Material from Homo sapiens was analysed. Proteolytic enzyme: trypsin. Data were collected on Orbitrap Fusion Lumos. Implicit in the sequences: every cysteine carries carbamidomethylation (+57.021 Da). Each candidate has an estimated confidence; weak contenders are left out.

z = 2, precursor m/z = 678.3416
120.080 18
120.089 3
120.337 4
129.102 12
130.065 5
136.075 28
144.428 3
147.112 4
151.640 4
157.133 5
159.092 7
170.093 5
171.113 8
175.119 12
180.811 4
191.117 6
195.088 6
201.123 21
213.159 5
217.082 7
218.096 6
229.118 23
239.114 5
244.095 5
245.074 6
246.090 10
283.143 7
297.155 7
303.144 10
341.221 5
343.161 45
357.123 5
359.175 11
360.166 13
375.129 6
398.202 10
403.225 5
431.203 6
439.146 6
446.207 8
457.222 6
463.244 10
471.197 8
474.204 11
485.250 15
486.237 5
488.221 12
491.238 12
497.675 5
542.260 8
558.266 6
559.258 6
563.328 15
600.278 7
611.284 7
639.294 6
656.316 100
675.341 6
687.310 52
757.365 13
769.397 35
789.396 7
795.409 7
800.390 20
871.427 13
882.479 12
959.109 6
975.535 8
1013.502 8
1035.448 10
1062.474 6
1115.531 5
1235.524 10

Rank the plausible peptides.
{"VENMIIPAQGHF": 0.99}

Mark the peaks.
120.080 -> imm. F, 201.123 -> a2, 229.118 -> b2, 297.155 -> int. PAQ, 303.144 -> y2, 343.161 -> b3, 357.123 -> int. ENM-H2O, 359.175 -> int. NMI, 360.166 -> y3, 375.129 -> int. ENM, 446.207 -> a4, 471.197 -> y4-NH3, 474.204 -> b4, 488.221 -> y4, 491.238 -> int. PAQGH, 559.258 -> y5, 639.294 -> y6-NH3, 656.316 -> y6, 769.397 -> y7, 882.479 -> y8

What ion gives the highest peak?
At m/z 656.316 the ion is y6, which denotes the last 6 residues (PAQGHF), charge 1+.